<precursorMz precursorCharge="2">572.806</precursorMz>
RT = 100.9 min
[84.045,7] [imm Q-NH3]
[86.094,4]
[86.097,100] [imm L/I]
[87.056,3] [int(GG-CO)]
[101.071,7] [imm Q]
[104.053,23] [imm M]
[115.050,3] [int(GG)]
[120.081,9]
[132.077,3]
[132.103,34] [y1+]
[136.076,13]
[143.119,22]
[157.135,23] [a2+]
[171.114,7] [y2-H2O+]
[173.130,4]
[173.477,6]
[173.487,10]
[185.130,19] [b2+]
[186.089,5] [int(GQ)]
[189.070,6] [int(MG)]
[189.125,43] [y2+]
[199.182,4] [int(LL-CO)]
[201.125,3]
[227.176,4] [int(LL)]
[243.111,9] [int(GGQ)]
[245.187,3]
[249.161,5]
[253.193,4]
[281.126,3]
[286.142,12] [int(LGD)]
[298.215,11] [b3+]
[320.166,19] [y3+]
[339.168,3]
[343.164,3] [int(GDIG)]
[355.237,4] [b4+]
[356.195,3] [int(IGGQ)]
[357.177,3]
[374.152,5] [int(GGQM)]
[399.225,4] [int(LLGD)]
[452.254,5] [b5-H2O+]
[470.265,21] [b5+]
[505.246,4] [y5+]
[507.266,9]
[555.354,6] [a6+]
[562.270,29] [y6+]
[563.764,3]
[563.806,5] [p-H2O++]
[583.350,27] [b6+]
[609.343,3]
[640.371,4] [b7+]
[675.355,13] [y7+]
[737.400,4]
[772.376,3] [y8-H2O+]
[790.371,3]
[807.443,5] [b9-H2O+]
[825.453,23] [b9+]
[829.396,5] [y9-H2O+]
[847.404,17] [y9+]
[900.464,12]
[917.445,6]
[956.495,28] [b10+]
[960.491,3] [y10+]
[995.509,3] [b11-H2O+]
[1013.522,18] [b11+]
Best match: ALLGDIGGQMGL (0.50) or ALLGDLGGQMGL (0.50)
The sequence fits with Ile and with Leu.
Measured neutral mass: 1143.597 Da

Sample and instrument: The sample originates from Homo sapiens. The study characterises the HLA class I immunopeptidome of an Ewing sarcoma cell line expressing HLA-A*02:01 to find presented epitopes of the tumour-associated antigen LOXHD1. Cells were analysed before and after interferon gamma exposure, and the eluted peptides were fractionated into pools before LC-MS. The spectra come from peptides that were not subjected to protease digestion. Instrument used: Orbitrap Fusion. Fragmentation used: HCD.